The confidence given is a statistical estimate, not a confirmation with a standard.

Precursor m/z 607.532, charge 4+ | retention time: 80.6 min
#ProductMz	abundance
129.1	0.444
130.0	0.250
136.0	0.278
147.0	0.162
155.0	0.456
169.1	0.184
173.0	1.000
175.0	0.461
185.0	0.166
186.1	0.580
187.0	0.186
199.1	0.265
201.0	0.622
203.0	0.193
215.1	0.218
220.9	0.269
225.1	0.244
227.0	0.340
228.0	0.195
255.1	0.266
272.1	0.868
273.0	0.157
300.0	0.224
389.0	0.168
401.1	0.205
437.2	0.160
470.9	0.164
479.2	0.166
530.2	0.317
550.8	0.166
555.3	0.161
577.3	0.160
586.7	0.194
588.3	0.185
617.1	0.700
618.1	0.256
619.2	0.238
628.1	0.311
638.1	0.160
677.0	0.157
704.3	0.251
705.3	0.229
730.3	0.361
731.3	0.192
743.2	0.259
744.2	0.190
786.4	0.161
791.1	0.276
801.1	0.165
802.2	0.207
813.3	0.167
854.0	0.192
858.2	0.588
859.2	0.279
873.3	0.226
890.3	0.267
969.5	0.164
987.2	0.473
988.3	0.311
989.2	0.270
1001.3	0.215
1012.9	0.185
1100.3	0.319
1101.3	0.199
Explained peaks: 175.0 [y1 +R]; 272.1 [y2 +P]; 401.1 [y3 +E]; 530.2 [y4 +E]; 617.1 [y5 +S]; 730.3 [y6 +L]; 858.2 [y8 +GA]; 987.2 [y9 +E]; 1100.3 [y10 +L]; 550.8 [y10++]; 1012.9 [y18++]; 743.2 [y20+++ +DS]; 201.0 [b2 +AE]; 255.1 [y2-NH3]; 173.0 [a2]; 618.1 [y5 isotope]; 731.3 [y6 isotope]; 859.2 [y8 isotope]; 988.3 [y9 isotope]; 1101.3 [y10 isotope]
Peptide call: AEDSDATGHEWKLEGALSEEPR - firm, 99%
Formula: C102H155N29O40; Explained intensity: 44%; From protein: Ankyrin-1 (ANK1, P16157); Residues: 1590-1611; Organism: Homo sapiens; Residues the ladder does not order: A1-E2, D3-S4, D5-K12, G15-A16

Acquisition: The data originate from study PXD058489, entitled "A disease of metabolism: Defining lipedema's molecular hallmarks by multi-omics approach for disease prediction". The origin of the sample is Homo sapiens. Recorded for this sample: run type: fraction series; material: subcutaneous adipose tissue; fraction: gel slice 1. Digested with trypsin. Instrument = Orbitrap Fusion Lumos. Fragment tolerance: 0.5 m/z.